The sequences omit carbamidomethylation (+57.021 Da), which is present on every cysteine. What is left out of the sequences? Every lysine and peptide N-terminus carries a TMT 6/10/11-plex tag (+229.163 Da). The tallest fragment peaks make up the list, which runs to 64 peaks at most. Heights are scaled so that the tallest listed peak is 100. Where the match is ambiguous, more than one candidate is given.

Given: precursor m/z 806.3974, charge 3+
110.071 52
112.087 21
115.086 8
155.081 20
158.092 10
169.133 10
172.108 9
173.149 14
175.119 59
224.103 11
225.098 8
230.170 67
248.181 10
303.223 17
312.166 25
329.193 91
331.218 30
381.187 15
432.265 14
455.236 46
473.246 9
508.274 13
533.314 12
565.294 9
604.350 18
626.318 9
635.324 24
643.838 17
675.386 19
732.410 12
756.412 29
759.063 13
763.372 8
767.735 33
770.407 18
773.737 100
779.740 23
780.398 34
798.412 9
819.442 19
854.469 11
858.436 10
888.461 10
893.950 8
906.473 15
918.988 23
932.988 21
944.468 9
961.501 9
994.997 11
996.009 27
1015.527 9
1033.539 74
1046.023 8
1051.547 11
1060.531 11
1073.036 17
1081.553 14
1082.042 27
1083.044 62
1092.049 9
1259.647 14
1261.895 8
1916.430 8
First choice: TTTAAGSSHSRPGVPVEGS(ph)PGR
Match probability: 0.99
Next best: none
PTMs: phosphorylation on S19; Theoretical neutral mass: 2416.1699 Da; Matched intensity: 67%; Bonds covered: 14 of 21; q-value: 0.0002; Species: Homo sapiens
Peak identities: {"y1+": 175.119, "y3+": 329.193, "b1+": 331.218, "b2+": 432.265, "b3+": 533.314, "b4+": 604.350, "b5+": 675.386, "b6+": 732.410, "b7+": 819.442, "b8+": 906.473, "b11++": 643.838, "b14++": 770.407, "b17++": 932.988, "b18++": 961.501, "y1-NH3+": 158.092, "y3-NH3+": 312.166, "y5-H3PO4+": 455.236, "y8-H3PO4+": 780.398, "y11-H3PO4+": 1033.539, "y18-H3PO4++": 858.436, "y19-H3PO4++": 893.950, "y20-H3PO4++": 944.468, "y21-H3PO4++": 994.997, "b8-H2O+": 888.461, "b11-NH3++": 635.324, "b19-H3PO4++": 996.009, "a1+": 303.223, "precursor-H3PO4+++": 773.737, "int PG": 155.081, "int SH": 225.098, "immonium H": 110.071, "immonium R-NH3": 112.087, "tag ion": 230.170}

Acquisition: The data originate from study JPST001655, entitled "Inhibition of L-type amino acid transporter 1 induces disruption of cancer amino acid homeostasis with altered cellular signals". Organism of origin: Homo sapiens. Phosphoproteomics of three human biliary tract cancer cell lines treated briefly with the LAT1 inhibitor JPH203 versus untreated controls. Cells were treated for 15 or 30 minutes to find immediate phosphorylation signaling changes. Sample details: material: biliary tract cancer cells; strain: KKU-100; time: 15 min; extract: Fe(III)-IMAC phosphopeptide enrichment. Enzyme used for proteolysis: trypsin. Measured on Q Exactive.